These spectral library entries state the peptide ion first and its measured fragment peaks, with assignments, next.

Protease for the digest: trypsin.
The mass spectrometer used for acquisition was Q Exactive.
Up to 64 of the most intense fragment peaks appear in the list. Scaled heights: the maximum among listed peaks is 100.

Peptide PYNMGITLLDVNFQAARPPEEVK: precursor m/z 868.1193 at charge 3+
"101.071","12" Imm-Q|"110.072","20"|"120.081","42" Imm-F|"129.103","25" y1-H2O|"130.087","21" y1-NH3|"136.076","47" Imm-Y|
"143.118","10"|"147.113","29" y1|"159.092","16"|"169.134","19"|"175.119","19"|"187.108","14" int(DV-CO)|
"187.145","15" int(IT-CO)|"197.129","12" int(IT-H2O)|"201.124","11"|"215.103","19" int(DV)|"215.139","26" int(IT)|"216.099","10"|
"219.573","10"|"233.129","89" a2|"246.091","15" int(NM)|"246.181","21" y2|"254.150","10" int(GIT-H2O)|"261.124","48" b2|
"272.162","15" int(GIT)|"278.114","15" int(YN)|"300.154","11"|"303.111","17" int(NMG)|"358.212","12"|"367.234","10"|
"375.167","100" b3|"443.250","10" int(TLLD)|"546.202","13" b5-NH3|"563.227","14" b5|"648.318","14" a6|"676.310","13" b6|
"680.360","13" y6-H2O|"691.386","10"|"693.367","9" y12^2|"698.371","47" y6|"742.893","12" y13^2|"743.406","14"|
"800.413","15" y14^2|"854.473","15" y7|"856.950","20" y15^2|"910.484","23"|"913.497","15" y16^2|"925.514","18" y8|
"926.506","10"|"964.019","29" y17^2|"989.529","19"|"996.549","28" y9|"1020.550","10" y18^2|"1049.073","24" y19^2|
"1050.090","12"|"1087.591","13"|"1124.608","26" y10|"1138.551","12"|"1171.623","11" y21^2|"1271.689","16" y11|
"1385.723","31" y12|"1484.785","16" y13|"1599.818","23" y14|"1712.898","11" y15
P(correct): 99%

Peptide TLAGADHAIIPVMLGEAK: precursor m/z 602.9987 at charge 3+
"101.071","18"|"102.055","6" Imm-E|"104.053","8" Imm-M|"110.072","21" Imm-H|"120.081","27"|"129.103","21" y1-H2O|
"130.087","8" y1-NH3|"136.076","29"|"143.118","12" int(LG-CO)|"147.113","19" y1|"159.077","8" int(AD-CO)|"159.092","14"|
"159.113","7"|"169.133","13"|"171.113","8" int(LG)|"173.129","10"|"175.120","17"|"183.150","6"|
"185.129","6" int(LA)|"187.072","8" int(AD)|"187.108","7"|"187.144","100" a2|"197.129","12" b2-H2O|"200.103","11" int(AGA)|
"201.124","20" y2-NH3|"215.139","30" b2|"218.150","16" y2|"242.151","7" int(LAG)|"272.161","11"|"286.145","6"|
"302.098","7"|"333.179","9"|"404.214","14" y4|"424.195","7"|"446.218","9"|"452.189","13"|
"466.240","14"|"495.231","6"|"517.301","10" y5|"523.227","20"|"537.279","15"|"543.317","14"|
"544.314","6"|"593.830","7"|"608.318","25"|"630.349","13"|"636.311","21"|"648.336","14" y6|
"719.351","6" b8-H2O|"736.375","15"|"737.361","17" b8|"749.396","16"|"796.928","11" y16^2|"821.463","9"|
"844.460","34" y8|"846.460","6"|"850.447","16" b9|"906.478","9"|"957.536","8" y9|"977.522","15"|
"1005.550","6"|"1070.628","8" y10|"1076.584","6"|"1141.660","6" y11
P(correct): 99%

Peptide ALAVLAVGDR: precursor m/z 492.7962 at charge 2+
"101.071","8"|"110.072","16"|"120.081","36"|"129.102","14"|"130.086","5"|"136.076","15"|
"143.118","17" int(AV-CO)|"147.113","13"|"157.134","100" a2|"158.093","6" y1-NH3|"159.092","5"|"171.113","11" int(AV)|
"173.092","5"|"175.119","41" y1|"177.103","10"|"183.113","8"|"183.149","7"|"185.129","71" b2|
"185.166","6"|"187.145","10"|"199.180","4"|"201.089","6"|"201.124","9"|"211.144","8"|
"215.139","7"|"218.090","10"|"219.149","6"|"228.134","8" int(AVG)|"229.118","12"|"235.120","19"|
"242.150","15"|"243.135","4"|"256.166","41" b3|"266.125","5"|"284.196","9" int(LAV)|"312.181","5"|
"313.186","7"|"327.202","5"|"327.241","5" a4|"330.132","8"|"347.168","7" y3|"348.676","5"|
"355.234","8" b4|"357.250","26"|"363.179","7"|"384.224","5"|"397.218","10"|"446.237","11" y4|
"467.222","8"|"470.334","5"|"517.273","28" y5|"571.358","4"|"580.312","8"|"630.358","41" y6|
"693.393","4"|"696.341","33"|"728.422","7"|"729.424","20" y7|"737.393","8"|"758.420","4"|
"799.458","18"|"800.462","44" y8|"809.432","9"|"908.494","5"
P(correct): 99%

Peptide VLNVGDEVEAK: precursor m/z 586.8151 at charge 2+
"101.072","8"|"110.072","20"|"115.087","5"|"120.081","10"|"129.103","22" y1-H2O|"130.087","8" y1-NH3|
"136.076","17"|"140.071","6"|"141.103","6"|"143.118","10"|"147.113","17" y1|"169.098","8"|
"171.113","4"|"173.129","5"|"175.119","22"|"183.113","11"|"183.150","7"|"184.109","5"|
"185.093","6"|"185.165","100" a2|"186.124","34" int(NV-CO)|"187.108","4"|"197.128","6"|"199.181","5"|
"200.140","8" y2-H2O|"201.124","8" y2-NH3|"211.107","6" int(EV-H2O)|"212.104","5"|"213.160","52" b2|"214.119","11" int(NV)|
"218.150","22" y2|"219.080","5"|"226.119","11"|"228.135","26" int(LN)|"229.117","6" int(EV)|"260.198","6"|
"302.098","11" int(GDE)|"327.204","31" b3|"327.247","6"|"329.182","14" y3-H2O|"347.193","17" y3|"401.167","11" int(VGDE)|
"446.262","13" y4|"472.736","5"|"473.239","6"|"491.237","7"|"515.204","6"|"525.316","5"|
"530.208","7"|"543.326","16"|"575.305","13" y5|"601.248","5"|"606.266","5"|"690.330","11" y6|
"719.352","8"|"747.353","74" y7|"846.422","30" y8|"856.410","4"|"943.446","14" y9-NH3|"945.466","11"|
"960.467","55" y9|"1056.528","5" y10-NH3|"1073.549","6" y10|"1074.539","5"
P(correct): 99%

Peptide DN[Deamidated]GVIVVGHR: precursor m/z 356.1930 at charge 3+
"110.072","72" Imm-H|"112.087","13" Imm-R-NH3|"116.071","11"|"120.081","40"|"129.103","44"|"130.086","15"|
"132.081","13"|"136.076","50"|"147.113","27"|"155.081","12"|"156.077","11"|"157.134","19"|
"158.093","17" y1-NH3|"159.091","33"|"167.081","14"|"170.060","56"|"171.150","10"|"175.119","97" y1|
"183.149","9"|"185.056","37"|"185.165","40"|"187.144","13"|"191.118","9"|"195.089","12"|
"197.129","13"|"203.067","11" a2|"213.160","19"|"215.139","13"|"223.156","11"|"226.083","13"|
"231.061","14" b2|"235.119","9"|"244.094","13"|"246.156","10"|"249.185","12"|"251.149","9"|
"260.198","10"|"270.182","11" int(GVI)|"271.638","9"|"272.123","14" int(N[Deamidated]GV)|"286.010","13"|"288.083","15" b3|
"288.203","12"|"300.689","10"|"323.135","11"|"341.147","10"|"352.167","9"|"359.156","13" a4|
"369.200","76" y3|"387.151","13" b4|"389.212","9"|"434.264","8"|"443.218","12"|"450.248","19"|
"451.245","14" y4-NH3|"459.312","11"|"468.269","100" y4|"499.297","12"|"523.264","33"|"542.267","10"|
"567.337","68" y5|"600.374","12"|"613.325","34"|"680.422","25" y6
P(correct): 95%

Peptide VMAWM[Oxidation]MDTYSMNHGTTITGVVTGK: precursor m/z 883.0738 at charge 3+
"101.072","11"|"104.053","14" Imm-M|"110.072","35" Imm-H|"120.081","25"|"129.102","79" y1-H2O|"130.087","14" y1-NH3|
"132.081","11"|"136.076","30" Imm-Y|"147.113","32" y1|"155.118","75"|"156.077","12"|"159.092","82" Imm-W|
"169.098","10"|"171.113","11"|"175.119","20"|"187.087","16"|"187.144","10"|"199.144","12" int(VV)|
"201.124","12" int(VT)|"203.086","12" int(MA)|"203.121","100" a2|"204.136","35" y2|"228.135","12"|"230.133","16"|
"231.116","76" b2|"253.096","24"|"258.123","19" int(AW)|"270.181","12"|"282.181","15"|"302.154","36" b3|
"305.182","68" y3|"327.204","18"|"329.181","11"|"334.122","15" int(WM[Oxidation])|"404.250","33" y4|"405.160","17" int(AWM[Oxidation])|
"426.271","18"|"460.240","10" a4|"488.237","10" b4|"560.342","13" y6|"585.833","10" y12^2|"621.316","26"|
"661.390","19" y7|"679.515","12"|"751.893","16" y15^2|"769.422","18"|"833.420","14" y16^2|"842.886","14"|
"865.430","10"|"874.458","10"|"874.944","10" y17-H2O^2|"941.451","21" y18^2|"998.472","13" y19-NH3^2|"1006.976","38" y19^2|
"1033.595","25" y11|"1048.501","19" y20-CH4SO^2|"1080.497","24" y20^2|"1124.545","12"|"1170.656","16" y12|"1174.028","9"|
"1177.561","14"|"1241.620","59"|"1266.697","15" y13-H2O|"1267.697","24"
P(correct): 90%
Alternatives: VMAWMM[Oxidation]DTYSMNHGTTITGVVTGK (5%)